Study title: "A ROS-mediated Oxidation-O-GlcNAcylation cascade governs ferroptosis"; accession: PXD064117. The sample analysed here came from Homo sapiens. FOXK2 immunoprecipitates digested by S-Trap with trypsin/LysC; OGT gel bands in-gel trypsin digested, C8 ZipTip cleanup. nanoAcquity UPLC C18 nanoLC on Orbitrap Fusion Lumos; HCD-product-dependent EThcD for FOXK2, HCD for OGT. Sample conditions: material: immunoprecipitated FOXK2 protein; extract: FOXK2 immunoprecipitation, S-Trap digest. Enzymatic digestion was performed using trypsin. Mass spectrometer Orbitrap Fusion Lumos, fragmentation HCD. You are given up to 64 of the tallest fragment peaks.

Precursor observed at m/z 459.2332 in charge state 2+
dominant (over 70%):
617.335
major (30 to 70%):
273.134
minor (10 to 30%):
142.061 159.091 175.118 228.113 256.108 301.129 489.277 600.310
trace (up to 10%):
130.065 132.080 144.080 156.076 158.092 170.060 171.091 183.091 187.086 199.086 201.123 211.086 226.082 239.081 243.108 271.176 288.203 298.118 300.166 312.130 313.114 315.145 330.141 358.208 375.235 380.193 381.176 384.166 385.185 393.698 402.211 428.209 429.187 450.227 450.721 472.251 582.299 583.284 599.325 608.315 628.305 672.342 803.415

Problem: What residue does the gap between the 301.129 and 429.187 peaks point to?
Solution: Gap of 128.058 observed, consistent with residue mass 128.059 for glutamine (Q).

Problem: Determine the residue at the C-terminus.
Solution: It is arginine (R).

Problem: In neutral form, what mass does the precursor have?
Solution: Neutral mass = 2 × (m/z − 1.00728) = 916.452 Da.

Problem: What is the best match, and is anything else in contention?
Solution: [+57.0215]-GWQNSIR [85%]

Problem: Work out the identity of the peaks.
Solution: 158.092 y1-NH3, 159.091 imm(W), 175.118 y1, 201.123 int. SI, 243.108 int. QN, 271.176 y2-NH3, 273.134 a2, 288.203 y2, 300.166 y5-H2O^2, 301.129 b2, 312.130 int. QNS-H2O, 315.145 int. WQ, 330.141 int. QNS, 358.208 y3-NH3, 375.235 y3, 393.698 y6-NH3^2, 402.211 y6^2, 429.187 b3, 450.227 parent-H2O^2, 450.721 parent-NH3^2, 472.251 y4-NH3, 489.277 y4, 599.325 y5-H2O, 600.310 y5-NH3, 617.335 y5, 803.415 y6

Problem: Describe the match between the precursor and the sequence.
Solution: A theoretical m/z of 459.2330 puts the error at +0.4 ppm.

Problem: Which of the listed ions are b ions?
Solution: b2 and b3.